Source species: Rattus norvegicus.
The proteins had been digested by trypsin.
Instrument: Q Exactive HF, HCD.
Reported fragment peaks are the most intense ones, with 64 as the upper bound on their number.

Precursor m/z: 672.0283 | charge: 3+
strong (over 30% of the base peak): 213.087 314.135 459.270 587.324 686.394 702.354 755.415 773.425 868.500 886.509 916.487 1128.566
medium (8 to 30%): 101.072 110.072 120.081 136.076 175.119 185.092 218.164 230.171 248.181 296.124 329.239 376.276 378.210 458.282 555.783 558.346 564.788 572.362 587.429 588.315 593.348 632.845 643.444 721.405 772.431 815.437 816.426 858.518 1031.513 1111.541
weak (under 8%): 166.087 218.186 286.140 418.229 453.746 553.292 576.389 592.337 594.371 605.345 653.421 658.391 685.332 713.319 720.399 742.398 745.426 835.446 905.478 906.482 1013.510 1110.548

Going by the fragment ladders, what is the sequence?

The precursor sits at m/z 672.0283 with charge 3+, so the neutral mass is 2013.063 Da.

The y ions, taken from the C-terminus, build up from water plus a proton (19.018):
y1 175.119: +156.101 = R
y ion 459.270: +284.151 = a gap consistent with Q + R
y ion 588.315: +129.045 = E
y ion 702.354: +114.039 = N
y ion 815.437: +113.083 = L/I
y ion 916.487: +101.050 = T
y ion 1031.513: +115.026 = D
y ion 1128.566: +97.053 = P
Delta mass, final y ion to intact peptide (MH+): 885.50 = unidentified residues

b series from the N-terminal end, starting value H+ (1.007):
b1 329.239: +328.232 = V with the terminal +229.16
b2 458.282: +129.043 = E
b3 587.324: +129.042 = E
b4 686.394: +99.070 = V
b5 773.425: +87.031 = S
b6 886.509: +113.084 = L/I

That gives (+229.16)-VEEVSLPDTLNE(284.151 Da)R; these steps do not settle the rest. Any L could be I.

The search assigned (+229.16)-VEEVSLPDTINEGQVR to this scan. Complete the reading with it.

284.151 Da is GQV, whose residues add up to 284.148.
Whole peptide: calculated 2013.058 Da, measured 2013.063.

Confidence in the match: high
Matched peaks:
- 101.07: immonium Q
- 175.12: y1
- 185.09: internal PD-CO
- 213.09: internal PD
- 230.17: whole tag
- 296.12: internal PDT-H2O
- 314.14: internal PDT
- 329.24: b1
- 458.28: b2
- 459.27: y4
- 555.78: y10-H2O^2
- 564.79: y10^2
- 587.32: b3
- 588.32: y5
- 685.33: y6-NH3
- 686.39: b4
- 702.35: y6
- 745.43: a5
- 755.42: b5-H2O
- 773.43: b5
- 815.44: y7
- 858.52: a6
- 868.50: b6-H2O
- 886.51: b6
- 916.49: y8
- 1013.51: y9-H2O
- 1031.51: y9
- 1110.55: y10-H2O
- 1111.54: y10-NH3
- 1128.57: y10